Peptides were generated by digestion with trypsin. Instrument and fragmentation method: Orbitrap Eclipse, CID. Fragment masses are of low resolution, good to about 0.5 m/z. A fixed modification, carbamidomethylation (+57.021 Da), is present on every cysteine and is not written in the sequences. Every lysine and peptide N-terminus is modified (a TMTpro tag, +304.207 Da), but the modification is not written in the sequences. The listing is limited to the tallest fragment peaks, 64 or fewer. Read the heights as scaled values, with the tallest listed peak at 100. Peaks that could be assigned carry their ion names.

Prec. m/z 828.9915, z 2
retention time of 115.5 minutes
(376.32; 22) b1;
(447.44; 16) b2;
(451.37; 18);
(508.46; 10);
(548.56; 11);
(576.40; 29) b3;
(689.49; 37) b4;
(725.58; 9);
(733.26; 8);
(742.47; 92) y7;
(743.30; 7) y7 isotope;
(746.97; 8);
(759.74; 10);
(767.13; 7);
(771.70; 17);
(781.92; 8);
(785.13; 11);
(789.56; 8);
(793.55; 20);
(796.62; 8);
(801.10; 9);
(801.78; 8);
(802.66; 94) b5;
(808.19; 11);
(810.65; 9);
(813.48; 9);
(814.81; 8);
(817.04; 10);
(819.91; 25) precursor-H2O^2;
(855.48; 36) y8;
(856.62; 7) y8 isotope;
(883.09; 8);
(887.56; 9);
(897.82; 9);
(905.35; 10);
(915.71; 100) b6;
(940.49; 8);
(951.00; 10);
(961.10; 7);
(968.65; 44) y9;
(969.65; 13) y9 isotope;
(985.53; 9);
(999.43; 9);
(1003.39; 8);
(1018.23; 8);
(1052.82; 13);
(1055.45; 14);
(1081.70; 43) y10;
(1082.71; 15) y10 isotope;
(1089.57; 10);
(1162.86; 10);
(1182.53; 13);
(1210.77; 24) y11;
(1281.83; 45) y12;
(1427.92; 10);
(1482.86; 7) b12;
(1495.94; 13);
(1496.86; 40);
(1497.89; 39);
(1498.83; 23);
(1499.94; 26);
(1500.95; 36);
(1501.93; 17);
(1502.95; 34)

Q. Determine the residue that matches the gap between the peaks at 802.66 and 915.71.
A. The match is leucine or isoleucine (L/I): gap 113.05, residue mass 113.08.

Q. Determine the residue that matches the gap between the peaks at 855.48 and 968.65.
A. Observed 113.17, residue mass 113.08, matched to leucine or isoleucine (L/I).

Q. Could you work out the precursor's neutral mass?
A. Mass (neutral) 1655.968 Da, computed as (m/z − 1.00728) × 2.

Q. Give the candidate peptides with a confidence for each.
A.
1) AAELLLPAAAAWR (confidence 0.99)

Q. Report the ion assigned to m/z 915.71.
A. What appears at m/z 915.71 is b6, namely the first 6 residues (AAELLL), charge 1+.

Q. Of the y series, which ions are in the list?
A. y7, y8, y9, y10, y11 and y12.